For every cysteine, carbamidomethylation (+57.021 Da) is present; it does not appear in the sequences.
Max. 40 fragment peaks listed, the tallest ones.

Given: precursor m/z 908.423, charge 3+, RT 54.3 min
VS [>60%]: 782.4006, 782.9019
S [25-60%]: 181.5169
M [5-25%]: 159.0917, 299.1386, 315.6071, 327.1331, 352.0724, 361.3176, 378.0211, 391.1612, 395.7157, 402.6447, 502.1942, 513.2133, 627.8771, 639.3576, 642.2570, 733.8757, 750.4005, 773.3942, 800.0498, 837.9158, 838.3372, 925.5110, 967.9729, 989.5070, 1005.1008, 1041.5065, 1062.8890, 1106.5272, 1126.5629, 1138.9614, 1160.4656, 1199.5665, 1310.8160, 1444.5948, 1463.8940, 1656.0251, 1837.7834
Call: YYWEFNEQPPSGVHPQETLM[+15.9949]VR
How sure: very likely, 90%
Mods: oxidation on M20 | Formula: C124H175N31O37S | Calculated monoisotopic mass: 2722.2486 Da | Intensity explained: 66% | Backbone bonds with an ion: 8 of 21
Marked peaks: 159.09 [imm. W], 299.14 [a(2)], 327.13 [b(2)], 391.16 [int. EFN], 513.21 [b(3)], 642.26 [b(4)], 733.88 [y(13)^2+], 750.40 [y(14)-CH4SO^2+], 773.39 [y(14)-H2O^2+], 782.40 [y(14)^2+], 782.90 [y(14)^2+ isotope], 837.92 [y(15)-NH3^2+], 925.51 [y(8)-CH4SO], 967.97 [y(17)^2+], 989.51 [y(8)], 1041.51 [y(18)^2+], 1126.56 [y(9)], 1160.47 [b(8)]

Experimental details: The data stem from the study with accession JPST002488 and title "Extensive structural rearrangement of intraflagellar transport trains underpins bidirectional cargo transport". Species sampled: Chlamydomonas reinhardtii. Conditions of this sample: strain: CC-4422 (dhc1b-3, mt+); genotype: dhc1b-3 temperature-sensitive dynein-2 heavy chain mutant; material: cilia; treatment: 34 °C for 10 hours, in situ DSSO cross-linking; medium: Tris-acetate-phosphate (TAP); extract: DSSO cross-linked peptides, size exclusion chromatography fraction; fraction: SEC C4. Enzyme used for proteolysis: trypsin. The data come from Orbitrap Eclipse.